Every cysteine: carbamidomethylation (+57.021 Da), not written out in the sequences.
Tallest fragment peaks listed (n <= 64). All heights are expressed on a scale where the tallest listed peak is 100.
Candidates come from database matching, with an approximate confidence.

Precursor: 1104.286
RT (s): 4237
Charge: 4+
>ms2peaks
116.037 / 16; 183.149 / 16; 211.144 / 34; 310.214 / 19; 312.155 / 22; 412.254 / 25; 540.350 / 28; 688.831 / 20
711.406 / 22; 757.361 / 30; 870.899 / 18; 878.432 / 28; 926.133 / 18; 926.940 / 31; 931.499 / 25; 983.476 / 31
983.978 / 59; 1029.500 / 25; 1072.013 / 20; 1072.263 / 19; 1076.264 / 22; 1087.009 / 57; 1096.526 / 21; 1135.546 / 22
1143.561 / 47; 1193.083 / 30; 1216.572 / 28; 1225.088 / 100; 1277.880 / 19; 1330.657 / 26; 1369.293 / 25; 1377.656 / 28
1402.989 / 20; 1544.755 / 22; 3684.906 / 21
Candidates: {"IPVDASKPNPNDVEFDNLYLDM[Oxidation]NGIIHPCTHPEDKPAPK": 0.90}
Modified residues: oxidation on M22; Chemical formula: C194H297N51O63S2; Calculated monoisotopic mass: 4413.1046 Da; Explained intensity: 65%; Backbone bonds with an ion: 13 of 38; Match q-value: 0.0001; Protein match: 5'-3' exoribonuclease 2 (Xrn2, Q9DBR1); Position in protein: 34-72; Species: Mus musculus
Identified fragments: 1225.088 = y(21)++, 983.978 = b(18)++ M+1, 1087.009 = y(19)++, 1143.561 = y(20)++, 211.144 = b(2)+, 926.940 = b(17)++, 983.476 = b(18)++, 757.361 = y(13)++, 1193.083 = y(21)-CH4SO++, 540.350 = y(5)+, 1216.572 = y(21)-NH3++, 1330.657 = y(35)+++, 1029.500 = y(18)++, 412.254 = y(4)+, 312.155 = internal PVD, 711.406 = b(7)+, 688.831 = y(12)++, 310.214 = b(3)+, 183.149 = a(2)+

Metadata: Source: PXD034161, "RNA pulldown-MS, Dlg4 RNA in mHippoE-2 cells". This one is from Mus musculus. Sample conditions: strain: mHippoE-2; material: hippocampal cell line lysate; extract: RNA pulldown, streptavidin-agarose, biotin elution. Protein digestion was performed with trypsin. MS instrument: Q Exactive HF.